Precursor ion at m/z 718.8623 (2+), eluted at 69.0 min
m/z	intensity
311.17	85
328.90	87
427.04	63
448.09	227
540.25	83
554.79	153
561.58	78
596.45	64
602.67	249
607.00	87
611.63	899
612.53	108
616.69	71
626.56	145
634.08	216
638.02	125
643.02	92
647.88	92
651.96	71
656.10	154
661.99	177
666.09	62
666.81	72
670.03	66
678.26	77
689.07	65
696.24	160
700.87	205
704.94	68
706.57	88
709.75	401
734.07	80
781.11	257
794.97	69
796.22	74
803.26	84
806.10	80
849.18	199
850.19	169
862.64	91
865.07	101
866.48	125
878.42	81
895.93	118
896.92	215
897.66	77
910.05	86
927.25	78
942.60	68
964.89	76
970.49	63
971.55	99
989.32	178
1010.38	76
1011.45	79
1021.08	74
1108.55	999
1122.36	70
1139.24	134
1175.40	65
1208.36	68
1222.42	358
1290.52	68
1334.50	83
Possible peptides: {"ITNPTEFWSVSR": 0.99}
Calculated mass: 1435.7096 Da
Precursor mass error: +0.3 ppm
Share of listed intensity explained: 47%
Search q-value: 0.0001
Neutral mass: 1435.710 Da
Marked peaks: y9 (1108.55), y10 2+ (611.63), precursor-H2O 2+ (709.75), y10 (1222.42), y6 (781.11), y4 (448.09), y5 (634.08), b8 (989.32), b6 (656.10), y9 2+ (554.79), b3 (328.90), y7 (910.05), b3-H2O (311.17), b7 (803.26), y8 (1011.45), b10 (1175.40)

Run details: The protease here was trypsin. MS instrument: Orbitrap Fusion Lumos | fragmentation: CID. Low-resolution MS/MS; allow 0.5 m/z on fragment masses.